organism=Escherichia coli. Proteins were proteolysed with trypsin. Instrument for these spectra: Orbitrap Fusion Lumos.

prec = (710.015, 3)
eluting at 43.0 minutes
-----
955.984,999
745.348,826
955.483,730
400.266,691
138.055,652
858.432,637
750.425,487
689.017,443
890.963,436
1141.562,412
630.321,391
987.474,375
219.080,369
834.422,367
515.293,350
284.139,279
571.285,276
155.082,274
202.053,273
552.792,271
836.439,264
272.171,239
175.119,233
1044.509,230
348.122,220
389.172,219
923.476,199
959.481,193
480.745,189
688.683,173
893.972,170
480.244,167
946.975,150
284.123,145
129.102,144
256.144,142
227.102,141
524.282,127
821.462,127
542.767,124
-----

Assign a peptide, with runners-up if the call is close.
AM[Oxidation]ELC[Carbamidomethyl]RPLPWIDDDKPR (prob. 99%)

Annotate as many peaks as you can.
175.119 = y1, 272.171 = y2, 400.266 = y3, 515.293 = y4, 630.321 = y5, 745.348 = y6, 858.432 = y7, 1044.509 = y8, 1141.562 = y9, 571.285 = y9²⁺, 834.422 = y13²⁺, 890.963 = y14²⁺, 955.483 = y15²⁺, 219.080 = b2, 348.122 = b3, 389.172 = b6²⁺, 987.474 = b8, 542.767 = b9²⁺, 946.975 = y15-NH3²⁺, 155.082 = b2-CH4SO, 284.123 = b3-CH4SO, 923.476 = b8-CH4SO, 959.481 = a8, 688.683 = prec-CH4SO³⁺, 256.144 = internal-PW-CO, 284.139 = internal-PW, 955.984 = y15²⁺ isotope

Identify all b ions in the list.
b2, b3, b6, b8 and b9.

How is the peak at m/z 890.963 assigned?
The ion observed at m/z 890.963 is y14²⁺. It represents the last 14 residues (LCRPLPWIDDDKPR), charge 2+.

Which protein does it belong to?
UPF0283 membrane protein YcjF (ycjF, Q8X8K9), residues 312 to 328.

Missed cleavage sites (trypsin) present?
Count: 0.